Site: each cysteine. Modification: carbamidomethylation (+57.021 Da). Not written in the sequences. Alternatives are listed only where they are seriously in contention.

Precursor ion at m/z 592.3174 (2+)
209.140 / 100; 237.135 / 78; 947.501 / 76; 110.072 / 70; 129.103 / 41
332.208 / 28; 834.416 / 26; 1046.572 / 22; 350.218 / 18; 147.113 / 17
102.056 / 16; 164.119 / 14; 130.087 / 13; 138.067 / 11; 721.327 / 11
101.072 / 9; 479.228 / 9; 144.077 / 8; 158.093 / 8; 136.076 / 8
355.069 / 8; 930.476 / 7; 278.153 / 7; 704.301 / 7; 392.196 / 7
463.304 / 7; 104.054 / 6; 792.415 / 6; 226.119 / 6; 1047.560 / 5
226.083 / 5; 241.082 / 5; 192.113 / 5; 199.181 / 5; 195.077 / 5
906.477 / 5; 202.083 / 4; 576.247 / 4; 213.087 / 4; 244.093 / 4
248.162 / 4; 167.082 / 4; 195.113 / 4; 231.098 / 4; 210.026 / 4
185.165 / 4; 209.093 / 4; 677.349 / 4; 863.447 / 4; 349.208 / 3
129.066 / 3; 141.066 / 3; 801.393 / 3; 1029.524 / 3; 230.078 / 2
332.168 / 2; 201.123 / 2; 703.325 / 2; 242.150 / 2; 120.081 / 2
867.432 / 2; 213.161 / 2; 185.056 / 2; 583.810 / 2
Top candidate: HVILQNSNMK
Posterior probability: 99%
Theoretical neutral mass: 1182.6179 Da; Error: +2.0 ppm; Bonds covered: 8 of 9; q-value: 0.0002; Protein match: LCCL domain-containing protein (PF3D7_1455800, Q8IKS0)
Matched peaks:
209.140 / 100 a2; 237.135 / 78 b2; 947.501 / 76 y8; 110.072 / 70 imm(H); 129.103 / 41 y1-H2O
332.208 / 28 b3-H2O; 834.416 / 26 y7; 1046.572 / 22 y9; 350.218 / 18 b3; 147.113 / 17 y1
102.056 / 16 none; 164.119 / 14 none; 130.087 / 13 y1-NH3; 138.067 / 11 none; 721.327 / 11 y6
101.072 / 9 imm(Q); 479.228 / 9 y4; 144.077 / 8 none; 158.093 / 8 none; 136.076 / 8 none
355.069 / 8 none; 930.476 / 7 y8-NH3; 278.153 / 7 y2; 704.301 / 7 y6-NH3; 392.196 / 7 y3
463.304 / 7 b4; 104.054 / 6 imm(M); 792.415 / 6 none; 226.119 / 6 none; 1047.560 / 5 none
226.083 / 5 none; 241.082 / 5 none; 192.113 / 5 none; 199.181 / 5 none; 195.077 / 5 none
906.477 / 5 b8; 202.083 / 4 internal NS; 576.247 / 4 y5-NH3; 213.087 / 4 none; 244.093 / 4 none
248.162 / 4 none; 167.082 / 4 none; 195.113 / 4 none; 231.098 / 4 none; 210.026 / 4 none
185.165 / 4 internal VI-CO; 209.093 / 4 none; 677.349 / 4 none; 863.447 / 4 none; 349.208 / 3 none
129.066 / 3 none; 141.066 / 3 none; 801.393 / 3 none; 1029.524 / 3 none; 230.078 / 2 none
332.168 / 2 none; 201.123 / 2 none; 703.325 / 2 y6-H2O; 242.150 / 2 internal LQ; 120.081 / 2 none
867.432 / 2 none; 213.161 / 2 internal VI; 185.056 / 2 none; 583.810 / 2 parent-NH3 2+

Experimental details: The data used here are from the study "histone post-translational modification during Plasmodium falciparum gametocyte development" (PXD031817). This sample is of Plasmodium falciparum 3D7 origin. Sample conditions: strain: 3D7; material: gametocytes; extract: acid-extracted histones, in-gel digest. The digesting enzyme was trypsin. These spectra were measured on Q Exactive Plus.